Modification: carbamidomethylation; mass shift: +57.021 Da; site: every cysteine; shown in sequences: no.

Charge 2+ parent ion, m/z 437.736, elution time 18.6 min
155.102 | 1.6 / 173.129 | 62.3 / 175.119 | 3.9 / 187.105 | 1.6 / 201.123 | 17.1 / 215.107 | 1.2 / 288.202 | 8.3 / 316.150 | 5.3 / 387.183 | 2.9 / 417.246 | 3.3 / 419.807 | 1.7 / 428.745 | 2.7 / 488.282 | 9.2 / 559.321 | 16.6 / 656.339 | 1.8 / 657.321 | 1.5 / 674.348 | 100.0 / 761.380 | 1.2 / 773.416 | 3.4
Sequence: TVDAAELR, almost certain, 99%
Modified residues: none | Elemental formula: C36H63N11O14 | Calculated mass: 873.4556 Da | Bond coverage: 7 of 7 | Source protein: G protein gamma domain-containing protein (TGME49_252880, S8FDT0) | Organism: Toxoplasma gondii | Order not fixed by the main ion series: none
Labelled peaks: a2 173.129, y1 175.119, b2 201.123, y2 288.202, b3 316.150, b4 387.183, y3 417.246, y4 488.282, y5 559.321, y6-H2O 656.339, y6-NH3 657.321, y6 674.348, y7 773.416

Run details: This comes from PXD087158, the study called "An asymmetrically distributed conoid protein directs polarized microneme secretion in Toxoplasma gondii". The biological source of the sample is Toxoplasma gondii ME49. Biotinylated proteins enriched on streptavidin magnetic beads, separated by SDS-PAGE, in-gel reduced, alkylated and trypsin-digested; peptides analysed by LC-MS/MS on Orbitrap Astral and Orbitrap Eclipse. Sample details: extract: streptavidin enrichment of biotinylated proteins, in-gel tryptic digest. Proteolysis: trypsin.